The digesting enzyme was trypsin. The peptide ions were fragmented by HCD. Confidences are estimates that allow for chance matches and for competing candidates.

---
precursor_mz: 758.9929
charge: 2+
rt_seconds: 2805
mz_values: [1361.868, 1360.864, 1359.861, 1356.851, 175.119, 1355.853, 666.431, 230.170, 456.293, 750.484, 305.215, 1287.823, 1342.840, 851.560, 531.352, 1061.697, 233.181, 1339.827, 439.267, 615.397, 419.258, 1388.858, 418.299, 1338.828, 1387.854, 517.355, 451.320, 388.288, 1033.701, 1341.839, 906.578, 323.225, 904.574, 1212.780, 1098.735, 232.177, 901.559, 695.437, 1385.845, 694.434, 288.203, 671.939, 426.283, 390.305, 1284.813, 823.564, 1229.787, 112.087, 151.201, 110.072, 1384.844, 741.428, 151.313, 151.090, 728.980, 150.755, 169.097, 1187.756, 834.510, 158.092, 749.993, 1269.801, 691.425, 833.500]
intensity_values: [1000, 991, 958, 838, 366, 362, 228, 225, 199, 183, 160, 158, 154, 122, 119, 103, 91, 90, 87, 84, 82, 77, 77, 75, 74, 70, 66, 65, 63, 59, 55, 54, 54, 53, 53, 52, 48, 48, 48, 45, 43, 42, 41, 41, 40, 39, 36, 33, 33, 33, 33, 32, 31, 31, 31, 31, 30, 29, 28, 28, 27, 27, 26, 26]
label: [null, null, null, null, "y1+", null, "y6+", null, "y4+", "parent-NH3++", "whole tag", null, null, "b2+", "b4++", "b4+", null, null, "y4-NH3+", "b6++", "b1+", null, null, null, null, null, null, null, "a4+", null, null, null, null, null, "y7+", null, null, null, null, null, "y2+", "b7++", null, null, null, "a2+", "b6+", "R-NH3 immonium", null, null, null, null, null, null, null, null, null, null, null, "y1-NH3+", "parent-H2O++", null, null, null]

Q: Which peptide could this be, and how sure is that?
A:
- (tmtpro)-NK(tmtpro)PIPALR | fairly high